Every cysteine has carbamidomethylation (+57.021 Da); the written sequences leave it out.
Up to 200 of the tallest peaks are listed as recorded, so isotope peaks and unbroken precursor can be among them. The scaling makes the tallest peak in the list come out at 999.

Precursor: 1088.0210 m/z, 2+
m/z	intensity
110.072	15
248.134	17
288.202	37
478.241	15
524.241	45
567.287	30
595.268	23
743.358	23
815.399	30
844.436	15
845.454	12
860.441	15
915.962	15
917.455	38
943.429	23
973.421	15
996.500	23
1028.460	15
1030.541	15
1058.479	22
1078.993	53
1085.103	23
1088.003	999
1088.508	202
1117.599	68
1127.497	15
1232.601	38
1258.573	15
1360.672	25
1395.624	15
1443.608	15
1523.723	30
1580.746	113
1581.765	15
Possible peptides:
1. HSAEVAGYQDSIGQLESDLR (99%)
Monoisotopic mass: 2174.0240 Da
Explained intensity: 26%
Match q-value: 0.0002
Protein: Alpha-internexin (Ina, P46660)
Position in protein: 347-366
Neutral mass: 2174.027 Da
Order not fixed by the main ion series: H1-V5, Q14-D18, L19-R20
Fragment matches:
H immonium: 110.072
y2: 288.202
b5: 524.241
y7: 860.441
y8: 917.455
b9: 943.429
y9: 1030.541
prec-H2O++: 1078.993
y10: 1117.599
b11-H2O: 1127.497
y11: 1232.601
b12: 1258.573
y12: 1360.672
y13: 1523.723
y14: 1580.746

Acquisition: The biological source of the sample is Mus musculus. The study sets up a method to isolate brain capillaries from a single mouse brain for proteomic analysis of the blood-brain barrier. This deposit holds the adult mouse data: brain capillary fractions and whole brain lysates, later compared with neonatal capillary fractions. The sample: time: adult. The enzyme used for digestion was trypsin. Measurements were performed with TripleTOF 5600 as the instrument.